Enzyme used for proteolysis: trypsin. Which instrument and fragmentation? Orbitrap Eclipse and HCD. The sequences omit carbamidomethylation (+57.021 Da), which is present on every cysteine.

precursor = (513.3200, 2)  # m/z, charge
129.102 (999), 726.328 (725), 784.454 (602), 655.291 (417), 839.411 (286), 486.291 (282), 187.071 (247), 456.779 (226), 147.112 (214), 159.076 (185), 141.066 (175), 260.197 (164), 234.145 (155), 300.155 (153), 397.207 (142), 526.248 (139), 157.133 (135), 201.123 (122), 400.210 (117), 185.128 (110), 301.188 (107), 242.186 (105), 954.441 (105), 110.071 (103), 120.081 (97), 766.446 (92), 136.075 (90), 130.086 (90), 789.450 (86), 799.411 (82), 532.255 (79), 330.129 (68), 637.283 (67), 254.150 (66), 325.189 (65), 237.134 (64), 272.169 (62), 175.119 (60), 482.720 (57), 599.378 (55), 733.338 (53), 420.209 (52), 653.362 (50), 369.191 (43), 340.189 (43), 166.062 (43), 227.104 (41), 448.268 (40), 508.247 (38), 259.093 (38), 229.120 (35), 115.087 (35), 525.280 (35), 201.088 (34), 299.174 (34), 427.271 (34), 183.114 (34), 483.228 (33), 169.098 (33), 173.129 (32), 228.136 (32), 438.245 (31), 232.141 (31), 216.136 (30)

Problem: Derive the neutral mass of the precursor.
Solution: Using (m/z − 1.00728) × 2, the mass is 1024.625 Da.

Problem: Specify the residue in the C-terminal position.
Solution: The residue is lysine (K).

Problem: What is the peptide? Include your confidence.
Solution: LKGQIPEIK
Confidence: confident

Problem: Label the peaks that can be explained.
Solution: y1-H2O = 129.10, y1-NH3 = 130.09, y1 = 147.11, b2 = 242.19, y2 = 260.20, GQI internal = 299.17, IPE internal = 340.19, b4 = 427.27, y8-NH3(2+) = 448.27, y8(2+) = 456.78, y4 = 486.29, y5 = 599.38, b7 = 766.45, y7 = 784.45

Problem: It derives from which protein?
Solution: Prefoldin subunit 3 (I79_014862, G3HV83), residues 73 to 81 (not unique: other genes encoding it, 2).

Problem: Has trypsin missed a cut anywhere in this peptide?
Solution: 1; cleavage was missed after K2.

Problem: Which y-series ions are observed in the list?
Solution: y1, y2, y4, y5, y7 and y8.